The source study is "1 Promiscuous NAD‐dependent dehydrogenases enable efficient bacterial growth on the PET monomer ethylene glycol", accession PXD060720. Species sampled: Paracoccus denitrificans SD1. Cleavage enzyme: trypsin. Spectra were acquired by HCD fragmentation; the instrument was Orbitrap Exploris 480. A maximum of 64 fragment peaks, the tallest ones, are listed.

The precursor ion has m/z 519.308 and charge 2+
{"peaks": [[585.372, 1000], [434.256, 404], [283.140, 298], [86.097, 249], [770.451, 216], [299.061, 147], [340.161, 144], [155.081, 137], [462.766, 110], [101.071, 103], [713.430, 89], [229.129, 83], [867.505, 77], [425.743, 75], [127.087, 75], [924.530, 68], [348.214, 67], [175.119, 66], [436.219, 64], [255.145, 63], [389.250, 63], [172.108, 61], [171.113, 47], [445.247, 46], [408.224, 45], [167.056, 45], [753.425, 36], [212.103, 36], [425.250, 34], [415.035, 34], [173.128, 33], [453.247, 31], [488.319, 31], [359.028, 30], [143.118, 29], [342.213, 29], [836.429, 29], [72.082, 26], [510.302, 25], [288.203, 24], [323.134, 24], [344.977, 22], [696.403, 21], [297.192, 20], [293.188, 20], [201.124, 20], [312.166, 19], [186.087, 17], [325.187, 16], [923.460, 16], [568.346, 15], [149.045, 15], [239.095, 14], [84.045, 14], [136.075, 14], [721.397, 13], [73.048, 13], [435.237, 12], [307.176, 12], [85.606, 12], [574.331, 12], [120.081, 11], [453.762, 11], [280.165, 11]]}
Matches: {"LGPGQPVTLR": "99%"}
Formula: C46H80N14O13; Monoisotopic mass: 1036.6029 Da; Cleavages seen: 9 of 9; Protein match: Membrane protein insertase YidC (yidC, A1B0E4); Location: 184-193; Species: Paracoccus denitrificans; Observed mass: 1036.601 Da
Fragment annotation:
  585.372 y5
  434.256 y8^2+
  283.140 internal PGQ
  86.097 immonium L/I
  770.451 y7
  340.161 internal GPGQ
  155.081 internal GP
  462.766 y9^2+
  101.071 immonium Q
  713.430 y6
  867.505 y8
  425.743 y8-NH3^2+
  127.087 internal GP-CO
  924.530 y9
  348.214 y6-H2O^2+
  175.119 y1
  436.219 b5-NH3
  389.250 y3
  171.113 b2
  753.425 y7-NH3
  212.103 internal GPG
  425.250 y8-H2O^2+
  173.128 internal VT-CO
  453.247 b5
  488.319 y4
  143.118 a2
  72.082 immonium V
  510.302 prec-H2O^2+
  288.203 y2
  696.403 y6-NH3
  297.192 a4
  293.188 y5^2+
  201.124 internal VT
  186.087 internal GQ
  325.187 b4
  568.346 y5-NH3
  84.045 immonium Q-NH3
  435.237 b5-H2O
  307.176 b4-H2O
  453.762 y9-H2O^2+